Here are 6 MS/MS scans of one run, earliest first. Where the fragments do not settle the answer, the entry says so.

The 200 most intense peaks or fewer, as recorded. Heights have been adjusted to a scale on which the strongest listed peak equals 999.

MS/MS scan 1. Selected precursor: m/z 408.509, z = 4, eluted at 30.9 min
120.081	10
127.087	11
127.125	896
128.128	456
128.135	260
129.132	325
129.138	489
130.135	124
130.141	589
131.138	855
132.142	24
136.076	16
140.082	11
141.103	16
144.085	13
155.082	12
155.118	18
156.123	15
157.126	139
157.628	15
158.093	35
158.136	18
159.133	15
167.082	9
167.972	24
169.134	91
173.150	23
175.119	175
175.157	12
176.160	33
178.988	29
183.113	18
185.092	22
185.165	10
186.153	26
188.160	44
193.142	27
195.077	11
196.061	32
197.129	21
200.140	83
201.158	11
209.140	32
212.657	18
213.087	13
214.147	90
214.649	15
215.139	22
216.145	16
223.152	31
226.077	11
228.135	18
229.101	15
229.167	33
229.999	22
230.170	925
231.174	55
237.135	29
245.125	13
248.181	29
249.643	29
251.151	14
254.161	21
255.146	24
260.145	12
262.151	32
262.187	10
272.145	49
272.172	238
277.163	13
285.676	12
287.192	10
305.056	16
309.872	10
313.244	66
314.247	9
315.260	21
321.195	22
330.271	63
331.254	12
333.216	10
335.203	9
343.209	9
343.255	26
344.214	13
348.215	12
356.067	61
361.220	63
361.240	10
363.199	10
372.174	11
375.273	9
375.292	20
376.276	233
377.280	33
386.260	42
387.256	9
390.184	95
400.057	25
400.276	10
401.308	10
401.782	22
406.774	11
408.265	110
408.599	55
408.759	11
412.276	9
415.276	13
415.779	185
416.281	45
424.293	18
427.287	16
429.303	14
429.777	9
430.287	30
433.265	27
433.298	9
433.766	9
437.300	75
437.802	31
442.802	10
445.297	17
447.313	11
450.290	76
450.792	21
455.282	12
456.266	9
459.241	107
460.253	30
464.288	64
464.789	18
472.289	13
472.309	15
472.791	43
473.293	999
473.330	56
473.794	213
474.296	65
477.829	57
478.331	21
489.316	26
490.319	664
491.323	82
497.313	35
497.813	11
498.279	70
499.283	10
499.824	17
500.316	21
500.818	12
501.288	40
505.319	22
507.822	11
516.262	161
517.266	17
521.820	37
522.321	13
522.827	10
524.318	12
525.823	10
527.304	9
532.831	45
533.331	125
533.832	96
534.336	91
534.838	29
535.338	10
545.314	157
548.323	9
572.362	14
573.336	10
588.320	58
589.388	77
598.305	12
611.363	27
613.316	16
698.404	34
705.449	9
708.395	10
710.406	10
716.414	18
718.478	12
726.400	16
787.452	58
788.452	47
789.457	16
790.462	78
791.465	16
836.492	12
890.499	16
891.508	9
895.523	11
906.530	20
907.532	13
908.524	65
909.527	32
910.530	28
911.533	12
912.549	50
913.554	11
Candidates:
#1 K[TMT6plex]DK[TMT6plex]DPVNK[TMT6plex] | tentative, 50%
#2 [TMT6plex]-KDK[TMT6plex]DPVNK[TMT6plex] | doubtful, 15%
Localization is not certain.
Assignments for the leading candidate: y1 +K[TMT6plex] at 376.276 | y2 +N at 490.319 | y3 +V at 589.388 | b2 +K[TMT6plex]D at 473.293 | b3++ +K[TMT6plex] at 415.779 | b5++ +DP at 521.820 | b5+++ at 348.215 | y2-H2O at 472.309 | y3-NH3 at 572.362 | b2-H2O at 455.282 | b2-NH3 at 456.266 | b3-H2O++ at 406.774 | b4-H2O++ at 464.288 | a1 at 330.271 | a2 at 445.297 | int(DK[TMT6plex]D) at 588.320 | intact tag at 230.170 | reporter ion at 127.125 | reporter ion at 128.128 | reporter ion at 128.135 | reporter ion at 129.132 | reporter ion at 129.138 | reporter ion at 130.135 | reporter ion at 130.141 | reporter ion at 131.138 | reporter ion isotope at 132.142 | intact tag isotope at 231.174 | y1 isotope at 377.280 | b3++ isotope at 416.281 | b4-H2O++ isotope at 464.789 | b2 isotope at 474.296 | y2 isotope at 491.323 | b5++ isotope at 522.321 | b5++ 2nd isotope at 522.827

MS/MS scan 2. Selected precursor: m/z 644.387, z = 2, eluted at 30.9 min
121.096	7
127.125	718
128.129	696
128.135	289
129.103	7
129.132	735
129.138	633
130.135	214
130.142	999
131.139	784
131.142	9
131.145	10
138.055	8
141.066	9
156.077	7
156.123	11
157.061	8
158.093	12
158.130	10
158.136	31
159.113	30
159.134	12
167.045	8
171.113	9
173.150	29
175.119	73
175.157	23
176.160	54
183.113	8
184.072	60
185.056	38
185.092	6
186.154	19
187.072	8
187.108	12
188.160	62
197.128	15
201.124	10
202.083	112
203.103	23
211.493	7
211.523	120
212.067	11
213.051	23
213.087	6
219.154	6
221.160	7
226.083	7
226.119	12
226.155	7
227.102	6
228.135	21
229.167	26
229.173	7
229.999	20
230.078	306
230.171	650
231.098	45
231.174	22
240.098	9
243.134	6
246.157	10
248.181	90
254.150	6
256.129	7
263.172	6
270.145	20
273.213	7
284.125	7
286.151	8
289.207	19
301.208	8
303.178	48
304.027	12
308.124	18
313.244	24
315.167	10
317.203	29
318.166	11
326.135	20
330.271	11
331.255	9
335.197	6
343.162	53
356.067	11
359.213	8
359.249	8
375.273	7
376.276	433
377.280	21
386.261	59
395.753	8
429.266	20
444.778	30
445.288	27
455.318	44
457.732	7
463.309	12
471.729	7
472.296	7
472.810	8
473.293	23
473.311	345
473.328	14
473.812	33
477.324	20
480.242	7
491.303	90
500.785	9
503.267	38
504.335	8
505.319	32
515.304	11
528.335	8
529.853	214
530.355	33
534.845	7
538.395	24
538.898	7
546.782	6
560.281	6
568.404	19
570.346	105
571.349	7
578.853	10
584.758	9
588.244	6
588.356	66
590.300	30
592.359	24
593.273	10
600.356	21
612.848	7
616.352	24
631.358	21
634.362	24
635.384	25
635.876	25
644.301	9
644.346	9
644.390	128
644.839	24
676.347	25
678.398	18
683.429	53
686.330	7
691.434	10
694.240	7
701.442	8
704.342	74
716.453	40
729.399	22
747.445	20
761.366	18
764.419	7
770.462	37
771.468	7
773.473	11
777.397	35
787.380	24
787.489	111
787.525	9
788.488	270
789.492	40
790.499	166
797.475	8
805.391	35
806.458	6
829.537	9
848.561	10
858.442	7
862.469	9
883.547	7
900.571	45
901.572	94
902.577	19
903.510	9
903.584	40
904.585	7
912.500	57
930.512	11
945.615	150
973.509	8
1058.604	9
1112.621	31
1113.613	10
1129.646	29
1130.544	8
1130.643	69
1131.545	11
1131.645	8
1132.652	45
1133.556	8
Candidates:
#1 NDIPK[TMT6plex]DK[TMT6plex] | fairly confident, 95%
PTMs: a TMT 6/10/11-plex tag on K5 and a TMT 6/10/11-plex tag on K7; Bonds covered: 5 of 6
Assignments: y1 +K[TMT6plex] at 376.276 | y2 +D at 491.303 | y3 +K[TMT6plex] at 848.561 | y4 +P at 945.615 | y4++ at 473.311 | y5++ +I at 529.853 | b2 +ND at 230.078 | b3 +I at 343.162 | b5 +PK[TMT6plex] at 797.475 | b6 +D at 912.500 | y1-NH3 at 359.249 | y2-H2O at 473.293 | y6-NH3++ at 578.853 | b2-H2O at 212.067 | b2-NH3 at 213.051 | b3-NH3 at 326.135 | a2 at 202.083 | a3 at 315.167 | prec-H2O++ at 635.384 | prec-NH3++ at 635.876 | prec++ at 644.390 | int(IPK[TMT6plex]) at 568.404 | int(PK[TMT6plex]D) at 570.346 | int(DIPK[TMT6plex]) at 683.429 | intact tag at 230.171 | reporter ion at 127.125 | reporter ion at 128.129 | reporter ion at 128.135 | reporter ion at 129.132 | reporter ion at 129.138 | reporter ion at 130.135 | reporter ion at 130.142 | reporter ion at 131.139 | reporter ion at 131.142 | reporter ion at 131.145 | intact tag isotope at 231.174 | y1 isotope at 377.280 | y4++ isotope at 473.812 | y5++ isotope at 530.355 | int(PK[TMT6plex]D) isotope at 571.349

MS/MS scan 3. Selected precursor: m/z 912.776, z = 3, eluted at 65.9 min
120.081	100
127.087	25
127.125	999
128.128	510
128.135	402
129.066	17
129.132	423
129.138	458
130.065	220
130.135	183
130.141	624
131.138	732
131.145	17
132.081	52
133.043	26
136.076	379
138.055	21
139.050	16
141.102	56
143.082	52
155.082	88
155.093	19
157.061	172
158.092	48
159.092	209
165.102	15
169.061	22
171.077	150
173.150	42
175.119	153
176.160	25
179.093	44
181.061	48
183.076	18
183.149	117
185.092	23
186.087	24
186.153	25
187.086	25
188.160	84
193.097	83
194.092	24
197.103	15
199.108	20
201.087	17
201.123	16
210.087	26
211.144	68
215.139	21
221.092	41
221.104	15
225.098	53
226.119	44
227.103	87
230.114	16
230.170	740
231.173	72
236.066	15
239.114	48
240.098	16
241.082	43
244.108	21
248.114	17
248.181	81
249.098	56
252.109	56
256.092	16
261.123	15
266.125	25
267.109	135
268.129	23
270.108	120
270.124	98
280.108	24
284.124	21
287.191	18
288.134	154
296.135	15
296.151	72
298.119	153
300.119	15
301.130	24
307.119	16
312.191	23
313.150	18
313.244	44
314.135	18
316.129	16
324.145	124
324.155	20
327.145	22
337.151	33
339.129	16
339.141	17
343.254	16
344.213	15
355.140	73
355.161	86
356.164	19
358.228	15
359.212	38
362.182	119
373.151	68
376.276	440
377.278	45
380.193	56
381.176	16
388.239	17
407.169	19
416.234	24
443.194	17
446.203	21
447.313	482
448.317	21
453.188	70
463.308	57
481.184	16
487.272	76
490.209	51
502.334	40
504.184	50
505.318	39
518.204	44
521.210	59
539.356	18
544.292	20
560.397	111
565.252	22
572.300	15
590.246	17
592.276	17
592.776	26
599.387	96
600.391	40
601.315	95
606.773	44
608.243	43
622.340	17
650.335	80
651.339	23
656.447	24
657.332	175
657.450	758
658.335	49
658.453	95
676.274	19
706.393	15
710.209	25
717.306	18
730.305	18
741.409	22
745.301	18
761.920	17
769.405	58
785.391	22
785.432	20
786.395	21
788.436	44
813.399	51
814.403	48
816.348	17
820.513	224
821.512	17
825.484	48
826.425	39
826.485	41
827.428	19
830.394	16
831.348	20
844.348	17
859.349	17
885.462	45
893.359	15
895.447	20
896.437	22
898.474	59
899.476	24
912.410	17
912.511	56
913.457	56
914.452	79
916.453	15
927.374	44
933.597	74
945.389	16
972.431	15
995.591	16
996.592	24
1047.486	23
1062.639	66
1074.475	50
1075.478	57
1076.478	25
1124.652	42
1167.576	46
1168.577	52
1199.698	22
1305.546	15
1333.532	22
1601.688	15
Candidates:
#1 EWGYASHNGPDHWHELYPIAK[TMT6plex] | fairly confident, 90%
PTMs: a TMT 6/10/11-plex tag on K21; Bonds covered: 14 of 20
Assignments: y1 +K[TMT6plex] at 376.276 | y2 +A at 447.313 | y3 +I at 560.397 | y4 +P at 657.450 | y5 +Y at 820.513 | y6 +L at 933.597 | y7 +E at 1062.639 | y8 +H at 1199.698 | y10++ +HW at 761.920 | b2 +EW at 316.129 | b3 +G at 373.151 | b7 at 831.348 | b8 +N at 945.389 | b12++ at 676.274 | b2-H2O at 298.119 | b3-H2O at 355.140 | b4-H2O at 518.204 | b7-H2O++ at 407.169 | b8-H2O at 927.374 | b12-H2O at 1333.532 | b15-H2O++ at 893.359 | a2 at 288.134 | int(GPD) at 270.108 | int(ASH) at 296.135 | int(SHN) at 339.141 | int(HEL-H2O) at 362.182 | int(HEL) at 380.193 | int(WHE) at 453.188 | int(HWHE) at 590.246 | immonium Y at 136.076 | immonium W at 159.092 | intact tag at 230.170 | reporter ion at 127.125 | reporter ion at 128.128 | reporter ion at 128.135 | reporter ion at 129.132 | reporter ion at 129.138 | reporter ion at 130.135 | reporter ion at 130.141 | reporter ion at 131.138 | reporter ion at 131.145 | intact tag isotope at 231.173 | y1 isotope at 377.278 | y2 isotope at 448.317 | y4 isotope at 658.453 | y5 isotope at 821.512

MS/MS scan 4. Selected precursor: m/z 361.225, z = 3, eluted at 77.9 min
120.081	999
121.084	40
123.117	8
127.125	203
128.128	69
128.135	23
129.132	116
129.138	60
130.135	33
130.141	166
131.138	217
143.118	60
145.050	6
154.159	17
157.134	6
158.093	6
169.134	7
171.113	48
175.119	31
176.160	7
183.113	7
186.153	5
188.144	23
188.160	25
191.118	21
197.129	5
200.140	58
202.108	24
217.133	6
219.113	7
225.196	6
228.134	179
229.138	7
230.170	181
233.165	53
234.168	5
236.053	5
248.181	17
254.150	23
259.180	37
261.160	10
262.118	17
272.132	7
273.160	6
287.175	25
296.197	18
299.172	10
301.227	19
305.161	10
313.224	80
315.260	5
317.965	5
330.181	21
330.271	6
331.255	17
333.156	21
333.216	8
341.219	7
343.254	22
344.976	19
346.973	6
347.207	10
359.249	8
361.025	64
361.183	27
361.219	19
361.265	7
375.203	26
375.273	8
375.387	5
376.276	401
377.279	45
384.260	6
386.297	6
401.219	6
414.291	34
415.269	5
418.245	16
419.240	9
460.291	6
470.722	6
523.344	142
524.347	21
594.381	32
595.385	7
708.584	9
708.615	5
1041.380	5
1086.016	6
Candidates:
#1 IGGIFAFK[TMT6plex] | confident, 98%
PTMs: a TMT 6/10/11-plex tag on K8; Bonds covered: 6 of 7
Assignments: y1 +K[TMT6plex] at 376.276 | y2 +F at 523.344 | y3 +A at 594.381 | b2 +IG at 171.113 | b3 +G at 228.134 | b4 +I at 341.219 | y1-NH3 at 359.249 | a2 at 143.118 | a3 at 200.140 | a4 at 313.224 | int(FA-CO) at 191.118 | int(FA) at 219.113 | int(IF-CO) at 233.165 | int(IF) at 261.160 | int(GGIF) at 375.203 | immonium F at 120.081 | intact tag at 230.170 | reporter ion at 127.125 | reporter ion at 128.128 | reporter ion at 128.135 | reporter ion at 129.132 | reporter ion at 129.138 | reporter ion at 130.135 | reporter ion at 130.141 | reporter ion at 131.138 | immonium F isotope at 121.084 | b3 isotope at 229.138 | int(IF-CO) isotope at 234.168 | y1 isotope at 377.279 | y2 isotope at 524.347 | y3 isotope at 595.385

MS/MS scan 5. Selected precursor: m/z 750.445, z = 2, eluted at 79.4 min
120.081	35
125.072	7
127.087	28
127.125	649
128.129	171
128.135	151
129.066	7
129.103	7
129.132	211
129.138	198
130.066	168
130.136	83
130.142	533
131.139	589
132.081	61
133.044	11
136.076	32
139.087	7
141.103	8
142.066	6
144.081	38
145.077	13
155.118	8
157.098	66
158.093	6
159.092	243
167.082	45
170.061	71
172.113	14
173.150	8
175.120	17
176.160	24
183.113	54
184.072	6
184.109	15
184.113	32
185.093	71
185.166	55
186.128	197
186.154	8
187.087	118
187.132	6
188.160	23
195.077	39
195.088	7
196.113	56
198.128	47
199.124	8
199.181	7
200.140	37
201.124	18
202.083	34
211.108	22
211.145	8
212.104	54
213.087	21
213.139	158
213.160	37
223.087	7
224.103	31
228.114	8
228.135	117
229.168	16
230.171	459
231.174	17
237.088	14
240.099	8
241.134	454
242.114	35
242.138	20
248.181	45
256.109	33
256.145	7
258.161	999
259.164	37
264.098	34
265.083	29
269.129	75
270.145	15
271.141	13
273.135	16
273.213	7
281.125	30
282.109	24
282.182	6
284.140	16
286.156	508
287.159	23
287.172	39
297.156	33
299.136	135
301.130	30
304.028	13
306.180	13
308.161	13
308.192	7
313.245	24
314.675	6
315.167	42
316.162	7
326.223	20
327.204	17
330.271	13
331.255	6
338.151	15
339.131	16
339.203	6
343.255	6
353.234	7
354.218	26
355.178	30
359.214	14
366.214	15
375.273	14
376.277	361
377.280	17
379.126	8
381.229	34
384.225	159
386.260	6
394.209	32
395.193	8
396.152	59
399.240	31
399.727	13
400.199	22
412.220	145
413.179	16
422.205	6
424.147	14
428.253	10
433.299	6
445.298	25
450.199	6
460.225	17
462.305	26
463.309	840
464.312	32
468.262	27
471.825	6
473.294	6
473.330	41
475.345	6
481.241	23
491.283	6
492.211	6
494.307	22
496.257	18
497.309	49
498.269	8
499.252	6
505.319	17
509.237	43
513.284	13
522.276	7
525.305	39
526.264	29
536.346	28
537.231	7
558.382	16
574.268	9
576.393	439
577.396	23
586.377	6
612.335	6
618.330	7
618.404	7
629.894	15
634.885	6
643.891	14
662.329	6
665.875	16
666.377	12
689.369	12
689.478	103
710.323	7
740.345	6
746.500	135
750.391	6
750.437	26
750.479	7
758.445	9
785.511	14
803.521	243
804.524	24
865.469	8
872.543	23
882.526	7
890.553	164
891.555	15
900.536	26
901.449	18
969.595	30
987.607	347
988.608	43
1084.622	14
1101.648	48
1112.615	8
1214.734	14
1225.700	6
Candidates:
#1 WVINPSGGLISK[TMT6plex] | confident, 99%
PTMs: a TMT 6/10/11-plex tag on K12; Bonds covered: 10 of 11
Assignments: y1 +K[TMT6plex] at 376.277 | y2 +S at 463.309 | y3 +I at 576.393 | y4 +L at 689.478 | y5 +G at 746.500 | y6 +G at 803.521 | y7 +S at 890.553 | y8 +P at 987.607 | y8++ at 494.307 | y9 +N at 1101.648 | y10 +I at 1214.734 | b2 +WV at 286.156 | b3 +I at 399.240 | b4 +N at 513.284 | y2-H2O at 445.298 | y3-H2O at 558.382 | y6-H2O at 785.511 | y7-H2O at 872.543 | y8-H2O at 969.595 | y9-NH3 at 1084.622 | b3-H2O at 381.229 | b4-NH3 at 496.257 | a2 at 258.161 | int(PS-CO) at 157.098 | int(PS-H2O) at 167.082 | int(IS-H2O) at 183.113 | int(SGG-H2O) at 184.072 | int(NP-CO) at 184.109 | int(PS) at 185.093 | int(VI-CO) at 185.166 | int(IN-CO) at 200.140 | int(IS) at 201.124 | int(SGG) at 202.083 | int(NP) at 212.104 | int(VI) at 213.160 | int(PSG-H2O) at 224.103 | int(IN) at 228.135 | int(PSG) at 242.114 | int(NPS-H2O) at 281.125 | int(NPS) at 299.136 | int(SGGL) at 315.167 | int(VIN) at 327.204 | int(INPS) at 412.220 | int(PSGGLI) at 525.305 | immonium W at 159.092 | intact tag at 230.171 | reporter ion at 127.125 | reporter ion at 128.129 | reporter ion at 128.135 | reporter ion at 129.132 | reporter ion at 129.138 | reporter ion at 130.136 | reporter ion at 130.142 | reporter ion at 131.139 | intact tag isotope at 231.174 | a2 isotope at 259.164 | b2 isotope at 287.159 | y1 isotope at 377.280 | y2 isotope at 464.312 | y3 isotope at 577.396 | y6 isotope at 804.524 | y7 isotope at 891.555 | y8 isotope at 988.608

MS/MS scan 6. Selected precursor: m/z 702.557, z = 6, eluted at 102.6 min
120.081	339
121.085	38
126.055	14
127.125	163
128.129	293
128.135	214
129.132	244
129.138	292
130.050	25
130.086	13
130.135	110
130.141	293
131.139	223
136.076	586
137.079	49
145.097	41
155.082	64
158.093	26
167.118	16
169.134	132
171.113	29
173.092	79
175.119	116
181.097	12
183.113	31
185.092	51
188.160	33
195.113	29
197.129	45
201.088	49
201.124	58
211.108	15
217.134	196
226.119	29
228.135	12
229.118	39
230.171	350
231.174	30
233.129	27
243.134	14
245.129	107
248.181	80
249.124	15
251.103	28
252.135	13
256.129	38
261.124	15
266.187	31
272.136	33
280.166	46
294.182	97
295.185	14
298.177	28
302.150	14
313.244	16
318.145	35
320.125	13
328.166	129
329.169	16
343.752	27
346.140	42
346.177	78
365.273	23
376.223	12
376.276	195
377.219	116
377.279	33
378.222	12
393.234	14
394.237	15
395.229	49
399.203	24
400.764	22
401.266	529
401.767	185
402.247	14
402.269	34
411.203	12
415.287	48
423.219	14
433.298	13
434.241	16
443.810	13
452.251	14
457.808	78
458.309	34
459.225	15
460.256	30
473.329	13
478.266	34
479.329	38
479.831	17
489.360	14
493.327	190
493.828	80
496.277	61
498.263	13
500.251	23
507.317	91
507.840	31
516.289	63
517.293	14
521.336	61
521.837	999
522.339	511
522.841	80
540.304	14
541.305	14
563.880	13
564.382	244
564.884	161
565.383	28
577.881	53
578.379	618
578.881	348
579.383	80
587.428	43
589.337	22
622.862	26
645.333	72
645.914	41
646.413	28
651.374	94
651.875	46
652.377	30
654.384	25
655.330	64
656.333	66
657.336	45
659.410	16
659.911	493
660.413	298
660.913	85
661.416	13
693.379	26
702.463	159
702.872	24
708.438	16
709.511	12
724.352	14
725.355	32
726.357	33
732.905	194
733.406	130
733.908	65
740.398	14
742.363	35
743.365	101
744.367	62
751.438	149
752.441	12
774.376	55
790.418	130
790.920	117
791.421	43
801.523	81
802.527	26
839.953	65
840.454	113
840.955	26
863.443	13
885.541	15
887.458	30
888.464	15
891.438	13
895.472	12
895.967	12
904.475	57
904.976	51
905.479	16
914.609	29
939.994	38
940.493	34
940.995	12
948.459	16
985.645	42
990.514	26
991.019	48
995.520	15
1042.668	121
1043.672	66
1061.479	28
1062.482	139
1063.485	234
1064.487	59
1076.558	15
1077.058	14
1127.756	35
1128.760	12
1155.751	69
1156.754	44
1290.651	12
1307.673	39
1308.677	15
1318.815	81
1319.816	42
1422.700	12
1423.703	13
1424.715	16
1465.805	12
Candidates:
#1 [TMT6plex]-K[TMT6plex]VDIAGIYPPVTTPFTATAEVDYGK[TMT6plex]LEENLNR via the M+1 peak | confident, 99%
PTMs: a TMT 6/10/11-plex tag on the N-terminus, a TMT 6/10/11-plex tag on K1 and a TMT 6/10/11-plex tag on K25; Bonds covered: 24 of 31
Assignments: y1 +R at 175.119 | y3 +LN at 402.247 | y4 +N at 516.289 | y5 +E at 645.333 | y6 +E at 774.376 | y7 +L at 887.458 | y8++ +K[TMT6plex] at 622.862 | y9++ +G at 651.374 | y10++ +Y at 732.905 | y11++ +D at 790.418 | y12++ +V at 839.953 | y13++ +E at 904.475 | y14++ +A at 939.994 | y15++ +T at 990.514 | y17++ +TA at 1076.558 | b1 +[TMT6plex]-K[TMT6plex] at 587.428 | b2++ +V at 343.752 | b3 +D at 801.523 | b3++ at 401.266 | b4 +I at 914.609 | b4++ at 457.808 | b5 +A at 985.645 | b5++ at 493.327 | b6 +G at 1042.668 | b6++ at 521.837 | b7 +I at 1155.751 | b7++ at 578.379 | b8 +Y at 1318.815 | b8++ at 659.911 | b9++ +P at 708.438 | y1-NH3 at 158.093 | y2-NH3 at 272.136 | y13-H2O++ at 895.472 | y21-H2O++ at 1290.651 | a7 at 1127.756 | int(TA-CO) at 145.097 | int(TA-H2O) at 155.082 | int(PP-CO) at 167.118 | int(PV-CO) at 169.134 | int(GI) at 171.113 | int(TA) at 173.092 | int(VT-H2O) at 183.113 | int(PP) at 195.113 | int(PV) at 197.129 | int(AE) at 201.088 | int(VT) at 201.124 | int(PF-CO) at 217.134 | int(NL) at 228.135 | int(DI) at 229.118 | int(YP-CO) at 233.129 | int(LE) at 243.134 | int(PF) at 245.129 | int(FT) at 249.124 | int(YP) at 261.124 | int(PVT-H2O) at 280.166 | int(PPV) at 294.182 | int(PVT) at 298.177 | int(TPF-H2O) at 328.166 | int(TPF) at 346.177 | int(PPVT) at 395.229 | int(GK[TMT6plex]) at 415.287 | int(PPVTT) at 496.277 | int(DYGK[TMT6plex]) at 693.379 | immonium F at 120.081 | immonium Y at 136.076 | intact tag at 230.171 | reporter ion at 127.125 | reporter ion at 128.129 | reporter ion at 128.135 | reporter ion at 129.132 | reporter ion at 129.138 | reporter ion at 130.135 | reporter ion at 130.141 | reporter ion at 131.139 | immonium F isotope at 121.085 | immonium Y isotope at 137.079 | intact tag isotope at 231.174 | int(PPV) isotope at 295.185 | int(TPF-H2O) isotope at 329.169 | b3++ isotope at 401.767 | b3++ 2nd isotope at 402.269 | b4++ isotope at 458.309 | b5++ isotope at 493.828 | y4 isotope at 517.293 | b6++ isotope at 522.339 | b6++ 2nd isotope at 522.841 | b7++ isotope at 578.881 | b7++ 2nd isotope at 579.383 | y9++ isotope at 651.875 | y9++ 2nd isotope at 652.377 | b8++ isotope at 660.413 | b8++ 2nd isotope at 660.913 | b8++ 3rd isotope at 661.416 | y10++ isotope at 733.406 | y10++ 2nd isotope at 733.908 | y11++ isotope at 790.920 | y11++ 2nd isotope at 791.421 | b3 isotope at 802.527 | y12++ isotope at 840.454 | y12++ 2nd isotope at 840.955 | y7 isotope at 888.464 | y13-H2O++ isotope at 895.967 | y13++ isotope at 904.976 | y13++ 2nd isotope at 905.479 | y14++ isotope at 940.493 | y14++ 2nd isotope at 940.995 | y15++ isotope at 991.019 | b6 isotope at 1043.672 | y17++ isotope at 1077.058 | a7 isotope at 1128.760 | b7 isotope at 1156.754 | b8 isotope at 1319.816

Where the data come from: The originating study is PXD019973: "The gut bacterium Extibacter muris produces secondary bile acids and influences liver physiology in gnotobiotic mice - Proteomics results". This sample is of Mus musculus origin. Digest: trypsin. Instrument: Q Exactive HF.